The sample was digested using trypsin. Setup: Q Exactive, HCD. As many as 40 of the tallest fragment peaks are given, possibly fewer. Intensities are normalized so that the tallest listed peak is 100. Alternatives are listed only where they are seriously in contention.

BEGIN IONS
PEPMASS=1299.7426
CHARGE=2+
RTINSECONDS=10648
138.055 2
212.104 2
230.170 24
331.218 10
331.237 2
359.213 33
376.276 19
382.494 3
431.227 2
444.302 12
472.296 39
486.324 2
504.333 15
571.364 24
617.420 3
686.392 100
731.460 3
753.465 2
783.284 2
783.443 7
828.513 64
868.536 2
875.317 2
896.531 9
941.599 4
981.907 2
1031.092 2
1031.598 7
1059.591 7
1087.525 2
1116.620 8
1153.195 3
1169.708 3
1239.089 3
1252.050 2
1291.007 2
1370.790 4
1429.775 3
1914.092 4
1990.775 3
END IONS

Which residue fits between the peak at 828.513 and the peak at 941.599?
The distance between the peaks is 113.086, which fits the residue mass of leucine or isoleucine (L/I), 113.084.

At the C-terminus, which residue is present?
Lysine (K).

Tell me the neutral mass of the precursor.
By the relation M = (m/z − 1.00728) × 2, M is 2597.471 Da.

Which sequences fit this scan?
(tmt)-EIVDPLYGIAEVEIPNIQK(tmt), 0.99

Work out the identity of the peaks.
* 686.392 = b4
* 828.513 = y5
* 472.296 = b2
* 359.213 = b1
* 571.364 = b3
* 230.170 = whole tag
* 376.276 = y1
* 504.333 = y2
* 444.302 = a2
* 331.218 = a1
* 896.531 = b6
* 1116.620 = b8
* 1059.591 = b7
* 783.443 = b5
* 1031.598 = a7
* 941.599 = y6
* 731.460 = y4
* 1429.775 = b11
* 1169.708 = y8
* 617.420 = y3
* 212.104 = int PN
* 431.227 = int PLYG
* 868.536 = a6
* 486.324 = y2-18

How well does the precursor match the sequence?
Calculation gives m/z 1299.7434, hence an error of -0.6 ppm.